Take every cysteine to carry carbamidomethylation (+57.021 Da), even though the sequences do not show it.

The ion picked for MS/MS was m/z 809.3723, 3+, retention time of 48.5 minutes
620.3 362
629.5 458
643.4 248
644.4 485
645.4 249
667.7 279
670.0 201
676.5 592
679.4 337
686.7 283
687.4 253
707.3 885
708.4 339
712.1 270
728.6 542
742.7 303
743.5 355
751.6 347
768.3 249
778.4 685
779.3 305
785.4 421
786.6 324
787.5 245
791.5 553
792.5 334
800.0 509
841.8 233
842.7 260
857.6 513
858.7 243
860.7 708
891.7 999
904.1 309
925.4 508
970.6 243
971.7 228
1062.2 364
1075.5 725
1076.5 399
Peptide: YYIHAPCVAPLSEFASNSDER (secure, 99%)
PTMs: only the fixed ones | Elemental formula: C107H156N28O35S | Monoisotopic mass: 2425.1009 Da | Error: -2.4 ppm | Cleavages seen: 10 of 20 | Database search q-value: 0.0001 | Source protein: Uncharacterized protein (Tb05.6E7.450, Q57UA2) | Precursor neutral mass: 2425.095 Da | Order not fixed by the main ion series: Y1-P6, C7-V8, P10-L11, N17-D19, E20-R21
Fragment annotation:
mz,ion
620.3,y5
643.4,b11 2+
676.5,y12 2+
686.7,b12 2+
707.3,y6
708.4,y6 iso1
712.1,y13 2+
751.6,b13 2+
778.4,y7
779.3,y7 iso1
841.8,y15 2+
860.7,b15 2+
904.1,b16 2+
925.4,y8
1062.2,b19 2+
1075.5,b9
1076.5,b9 iso1

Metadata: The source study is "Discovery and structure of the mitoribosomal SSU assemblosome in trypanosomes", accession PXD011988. The sample was prepared from Trypanosoma brucei brucei TREU927. Conditions of this sample: strain: TREU927; material: affinity-purified mitoribosomal small subunit assembly intermediate. The proteins underwent trypsin digestion. Which instrument? LTQ Orbitrap Elite. MS2 resolution: low (0.5 m/z tolerance).